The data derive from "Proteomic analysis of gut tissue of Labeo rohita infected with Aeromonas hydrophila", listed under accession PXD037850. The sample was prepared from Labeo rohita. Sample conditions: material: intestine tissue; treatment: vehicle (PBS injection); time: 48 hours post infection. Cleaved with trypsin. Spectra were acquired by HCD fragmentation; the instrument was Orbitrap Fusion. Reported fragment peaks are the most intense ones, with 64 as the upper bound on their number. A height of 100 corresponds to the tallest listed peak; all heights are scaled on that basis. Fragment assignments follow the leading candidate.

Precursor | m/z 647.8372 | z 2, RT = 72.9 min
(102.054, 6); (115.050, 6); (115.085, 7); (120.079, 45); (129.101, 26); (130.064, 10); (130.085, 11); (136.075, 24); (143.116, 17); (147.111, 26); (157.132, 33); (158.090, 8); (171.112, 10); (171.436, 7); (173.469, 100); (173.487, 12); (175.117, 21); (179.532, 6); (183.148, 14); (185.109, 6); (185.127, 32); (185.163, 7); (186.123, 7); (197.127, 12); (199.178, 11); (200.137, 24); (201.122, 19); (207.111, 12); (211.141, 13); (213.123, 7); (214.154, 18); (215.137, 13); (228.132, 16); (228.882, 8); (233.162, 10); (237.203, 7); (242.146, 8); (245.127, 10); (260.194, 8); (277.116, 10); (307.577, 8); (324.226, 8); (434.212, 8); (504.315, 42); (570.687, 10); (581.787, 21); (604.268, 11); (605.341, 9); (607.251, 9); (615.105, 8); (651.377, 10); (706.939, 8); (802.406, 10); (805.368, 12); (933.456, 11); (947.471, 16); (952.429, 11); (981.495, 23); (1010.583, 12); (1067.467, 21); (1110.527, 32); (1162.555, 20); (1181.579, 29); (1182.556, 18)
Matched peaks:
ion	m/z
imm E	102.054
imm F	120.079
y1-H2O	129.101
y1-NH3	130.085
y1	147.111
a2	157.132
b2	185.127
y2	260.194
y4	504.315
y5	651.377
y8	981.495
y9	1110.527
y10	1181.579
Putative peptide: IAEDSQFPFIK 99%
Mods: none
Formula: C61H91N13O18
Theoretical neutral mass: 1293.6605 Da
Precursor mass error: -0.5 ppm
Matched intensity: 32%
Backbone bonds with an ion: 7 of 10
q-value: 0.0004
Neutral mass: 1293.660 Da
Order not fixed by the main ion series: D4-Q6, P8-F9